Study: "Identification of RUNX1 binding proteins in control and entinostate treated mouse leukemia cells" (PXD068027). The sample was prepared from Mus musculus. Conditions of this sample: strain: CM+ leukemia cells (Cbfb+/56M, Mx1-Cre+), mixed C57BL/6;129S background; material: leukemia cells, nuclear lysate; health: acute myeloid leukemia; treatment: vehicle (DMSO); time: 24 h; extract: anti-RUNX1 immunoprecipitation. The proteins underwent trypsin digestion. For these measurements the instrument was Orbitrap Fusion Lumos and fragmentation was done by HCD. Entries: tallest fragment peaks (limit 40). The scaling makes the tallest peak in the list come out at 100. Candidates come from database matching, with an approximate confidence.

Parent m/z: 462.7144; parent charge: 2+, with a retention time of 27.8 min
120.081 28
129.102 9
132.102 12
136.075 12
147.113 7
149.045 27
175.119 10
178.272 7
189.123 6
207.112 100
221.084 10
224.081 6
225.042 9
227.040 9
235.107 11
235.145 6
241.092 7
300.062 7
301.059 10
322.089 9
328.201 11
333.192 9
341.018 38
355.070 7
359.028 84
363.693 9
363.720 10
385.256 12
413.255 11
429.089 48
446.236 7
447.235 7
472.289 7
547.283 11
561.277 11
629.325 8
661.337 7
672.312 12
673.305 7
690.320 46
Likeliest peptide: SFENNWK - very high, 99%
Modified residues: none; Elemental formula: C42H57N11O13; Calculated mass: 923.4137 Da; Mass error: +0.6 ppm; Matched intensity: 36%; Protein match: ATP-dependent 6-phosphofructokinase, liver type (Pfkl, P12382); Organism: Mus musculus; Measured neutral mass: 923.414 Da
Labelled peaks: 147.113 y1 +K, 333.192 y2 +W, 447.235 y3 +N, 561.277 y4 +N, 690.320 y5 +E, 235.107 b2 +SF, 129.102 y1-H2O, 672.312 y5-H2O, 207.112 a2, 120.081 F immonium